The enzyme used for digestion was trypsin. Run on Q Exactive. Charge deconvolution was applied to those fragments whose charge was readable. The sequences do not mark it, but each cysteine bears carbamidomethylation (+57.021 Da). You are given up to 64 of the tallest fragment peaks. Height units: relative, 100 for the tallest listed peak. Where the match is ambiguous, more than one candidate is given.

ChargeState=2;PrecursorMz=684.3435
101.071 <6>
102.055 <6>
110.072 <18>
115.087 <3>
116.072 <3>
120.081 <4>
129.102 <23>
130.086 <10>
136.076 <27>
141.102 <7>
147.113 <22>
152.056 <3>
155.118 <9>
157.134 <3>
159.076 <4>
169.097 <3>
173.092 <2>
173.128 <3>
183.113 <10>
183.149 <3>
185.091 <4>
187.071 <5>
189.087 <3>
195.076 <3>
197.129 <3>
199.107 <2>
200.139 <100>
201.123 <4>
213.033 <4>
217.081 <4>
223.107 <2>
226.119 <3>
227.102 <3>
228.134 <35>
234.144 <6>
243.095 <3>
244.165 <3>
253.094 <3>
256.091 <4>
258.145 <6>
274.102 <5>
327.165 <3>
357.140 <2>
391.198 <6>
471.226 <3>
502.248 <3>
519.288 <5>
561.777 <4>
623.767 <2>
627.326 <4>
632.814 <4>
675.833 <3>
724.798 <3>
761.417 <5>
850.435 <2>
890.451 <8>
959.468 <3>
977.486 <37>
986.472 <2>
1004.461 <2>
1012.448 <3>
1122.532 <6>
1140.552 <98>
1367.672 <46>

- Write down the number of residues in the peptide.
  A total of 11 residues.

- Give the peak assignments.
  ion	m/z
y1 +K	147.113
y2 +S	234.144
y4 +RE	519.288
y6 +EL	761.417
y7 +E	890.451
y8 +S	977.486
y9 +Y	1140.552
y10++ +I	627.326
b2 +NI	228.134
b3 +Y	391.198
y1-H2O	129.102
y1-NH3	130.086
y8-H2O	959.468
y9-H2O	1122.532
y9-H2O++	561.777
a2	200.139
parent-NH3++	675.833
parent	1367.672
internal SE-CO	189.087
internal SE	217.081
immonium E	102.055
immonium Y	136.076

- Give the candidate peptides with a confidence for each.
  NIYSEELRESK (99%)

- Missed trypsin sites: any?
  1 missed, following R8.

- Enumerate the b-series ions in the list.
  b2 and b3.